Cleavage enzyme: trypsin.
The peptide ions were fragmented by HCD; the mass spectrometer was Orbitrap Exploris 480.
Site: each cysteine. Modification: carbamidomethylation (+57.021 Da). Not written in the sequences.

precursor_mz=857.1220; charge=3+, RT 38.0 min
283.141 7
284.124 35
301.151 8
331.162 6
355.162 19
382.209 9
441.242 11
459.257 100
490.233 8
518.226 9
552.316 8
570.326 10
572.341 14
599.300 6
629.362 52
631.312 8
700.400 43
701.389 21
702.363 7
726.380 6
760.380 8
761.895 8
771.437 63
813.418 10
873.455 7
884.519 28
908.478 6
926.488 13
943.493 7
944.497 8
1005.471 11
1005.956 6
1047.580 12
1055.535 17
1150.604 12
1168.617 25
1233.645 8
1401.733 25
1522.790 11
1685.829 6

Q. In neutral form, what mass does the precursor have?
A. 2568.344 Da, which is the difference m/z − 1.00728 multiplied by 3.

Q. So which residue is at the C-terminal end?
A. Lysine, i.e. K.

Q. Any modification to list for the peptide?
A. Negative.

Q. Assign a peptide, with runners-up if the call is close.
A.
1) AQTVGIGDAIELPADAYIAAGLPGTGK [99%]

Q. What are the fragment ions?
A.
y5	459.257
y6	572.341
y7	629.362
y8	700.400
y9	771.437
y10	884.519
y11	1047.580
y13	1233.645
y15	1401.733
b3	301.151
b6	570.326
b9	813.418
b10	926.488
b11	1055.535
b12	1168.617
b16	1522.790
b17	1685.829
y5-18	441.242
b3-18	283.141
b3-17	284.124
b4-18	382.209
b6-18	552.316
b10-18	908.478
b12-18	1150.604
int PADA	355.162
int PADAY	518.226
int PADAYI	631.312